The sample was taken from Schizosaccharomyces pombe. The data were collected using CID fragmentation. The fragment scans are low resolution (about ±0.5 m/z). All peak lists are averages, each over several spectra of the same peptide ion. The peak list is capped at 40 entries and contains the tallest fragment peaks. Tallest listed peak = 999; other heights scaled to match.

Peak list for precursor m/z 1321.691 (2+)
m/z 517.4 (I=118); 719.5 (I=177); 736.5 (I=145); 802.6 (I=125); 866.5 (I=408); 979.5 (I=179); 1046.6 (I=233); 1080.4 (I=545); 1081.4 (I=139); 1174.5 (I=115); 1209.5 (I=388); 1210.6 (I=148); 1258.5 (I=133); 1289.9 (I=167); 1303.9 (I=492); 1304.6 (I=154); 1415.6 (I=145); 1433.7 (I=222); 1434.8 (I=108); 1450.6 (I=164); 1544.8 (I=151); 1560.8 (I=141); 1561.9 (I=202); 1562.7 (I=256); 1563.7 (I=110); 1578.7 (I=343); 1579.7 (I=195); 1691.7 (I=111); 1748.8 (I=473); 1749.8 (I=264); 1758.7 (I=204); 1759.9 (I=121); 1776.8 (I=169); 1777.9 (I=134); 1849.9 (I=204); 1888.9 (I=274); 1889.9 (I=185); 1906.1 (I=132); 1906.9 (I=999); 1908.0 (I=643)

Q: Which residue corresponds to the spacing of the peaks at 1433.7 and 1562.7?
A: The residue mass of glutamate (E) is 129.0, which matches the gap of 129.0.

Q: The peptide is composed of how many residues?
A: It contains 24 residues.

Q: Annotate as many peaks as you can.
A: 517.4 [y5]; 866.5 [y8 +M(ox)SD]; 979.5 [y9 +L]; 1080.4 [y10 +T]; 1209.5 [y11 +E]; 1450.6 [y13 +QL]; 1578.7 [y14 +Q]; 1691.7 [y15 +I]; 1748.8 [y16 +G]; 1849.9 [y17 +T]; 1906.9 [y18 +G]; 736.5 [b6]; 1433.7 [b13]; 1562.7 [b14 +E]; 1776.8 [b16 +TL]; 1304.6 [y12-H2O]; 1888.9 [y18-H2O]; 1046.6 [b10-H2O]; 1174.5 [b11-H2O]; 1415.6 [b13-H2O]; 1544.8 [b14-H2O]; 1081.4 [y10+i]; 1210.6 [y11+i]; 1434.8 [b13+i]; 1563.7 [b14+i]; 1579.7 [y14+i]; 1749.8 [y16+i]; 1777.9 [b16+i]; 1908.0 [y18+i]

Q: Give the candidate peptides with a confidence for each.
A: FSFQIIGTGIQQLETLM(ox)SDLGSLK
Conf.: 99%

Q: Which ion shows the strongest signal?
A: At m/z 1906.9 the ion is y18, which denotes the last 18 residues (GTGIQQLETLMSDLGSLK), charge 1+.

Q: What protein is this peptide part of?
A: Staphylococcal nuclease domain-containing protein 1 (snd1, Q9Y7U7), residues 664 to 687.